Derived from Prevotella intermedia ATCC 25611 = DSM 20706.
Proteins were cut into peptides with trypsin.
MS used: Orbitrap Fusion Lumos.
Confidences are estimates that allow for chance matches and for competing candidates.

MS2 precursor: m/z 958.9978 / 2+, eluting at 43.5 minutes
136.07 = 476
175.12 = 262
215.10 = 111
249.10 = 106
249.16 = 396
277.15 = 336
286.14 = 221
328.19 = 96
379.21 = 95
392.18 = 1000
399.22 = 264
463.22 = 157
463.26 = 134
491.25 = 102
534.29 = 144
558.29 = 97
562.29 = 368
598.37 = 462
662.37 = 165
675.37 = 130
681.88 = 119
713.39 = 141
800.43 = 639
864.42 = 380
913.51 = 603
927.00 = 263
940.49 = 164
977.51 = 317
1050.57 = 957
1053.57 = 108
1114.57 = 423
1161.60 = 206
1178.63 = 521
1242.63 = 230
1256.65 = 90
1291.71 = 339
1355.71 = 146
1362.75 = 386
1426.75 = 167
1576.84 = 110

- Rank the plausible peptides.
  #1 YLDVALQHISDNM(ox)LLR, probability 99%

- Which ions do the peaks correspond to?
  y1 at 175.12; y5 at 662.37; y7 at 864.42; y8 at 977.51; y9 at 1114.57; y10 at 1242.63; y11 at 1355.71; y12 at 1426.75; b2 at 277.15; b3 at 392.18; b4 at 491.25; b5 at 562.29; b6 at 675.37; b8 at 940.49; b9 at 1053.57; y5-CH4SO at 598.37; y6-CH4SO at 713.39; y7-CH4SO at 800.43; y8-CH4SO at 913.51; y9-CH4SO at 1050.57; y10-CH4SO at 1178.63; y11-CH4SO at 1291.71; y12-CH4SO at 1362.75; y14-CH4SO at 1576.84; a2 at 249.16; a4 at 463.26; a5 at 534.29; p-CH4SO^2 at 927.00; int. DV at 215.10; int. DVA at 286.14; int. LDV at 328.19; int. LQH at 379.21; int. LDVA at 399.22; immonium Y at 136.07